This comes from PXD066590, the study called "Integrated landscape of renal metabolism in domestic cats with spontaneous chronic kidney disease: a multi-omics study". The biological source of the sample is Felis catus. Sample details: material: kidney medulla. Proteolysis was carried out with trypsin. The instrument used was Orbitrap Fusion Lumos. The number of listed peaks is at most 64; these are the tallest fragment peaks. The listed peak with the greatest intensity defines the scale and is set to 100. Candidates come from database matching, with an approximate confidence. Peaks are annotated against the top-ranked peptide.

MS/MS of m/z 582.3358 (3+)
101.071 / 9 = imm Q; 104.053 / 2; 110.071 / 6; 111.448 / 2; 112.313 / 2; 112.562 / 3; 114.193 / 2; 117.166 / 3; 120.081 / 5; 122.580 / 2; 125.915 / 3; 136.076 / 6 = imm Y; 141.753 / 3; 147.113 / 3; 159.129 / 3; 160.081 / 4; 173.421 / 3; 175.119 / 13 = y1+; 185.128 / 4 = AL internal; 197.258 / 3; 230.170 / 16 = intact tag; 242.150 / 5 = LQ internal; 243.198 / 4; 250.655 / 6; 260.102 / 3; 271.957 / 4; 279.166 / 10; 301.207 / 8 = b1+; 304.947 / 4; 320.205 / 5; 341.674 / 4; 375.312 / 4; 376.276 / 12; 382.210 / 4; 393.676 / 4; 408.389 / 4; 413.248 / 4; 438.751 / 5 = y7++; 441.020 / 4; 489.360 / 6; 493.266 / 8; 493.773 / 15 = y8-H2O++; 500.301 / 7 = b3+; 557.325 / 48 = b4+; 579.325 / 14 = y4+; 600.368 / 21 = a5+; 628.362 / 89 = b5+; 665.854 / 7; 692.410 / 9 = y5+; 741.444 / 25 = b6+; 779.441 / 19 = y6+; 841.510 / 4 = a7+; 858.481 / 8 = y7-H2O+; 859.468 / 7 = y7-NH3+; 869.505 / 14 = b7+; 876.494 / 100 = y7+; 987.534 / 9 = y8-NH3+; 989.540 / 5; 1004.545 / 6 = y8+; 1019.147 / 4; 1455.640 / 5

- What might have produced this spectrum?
  #1 (tmt)-AAQGALQPSLYQIR, probability 0.99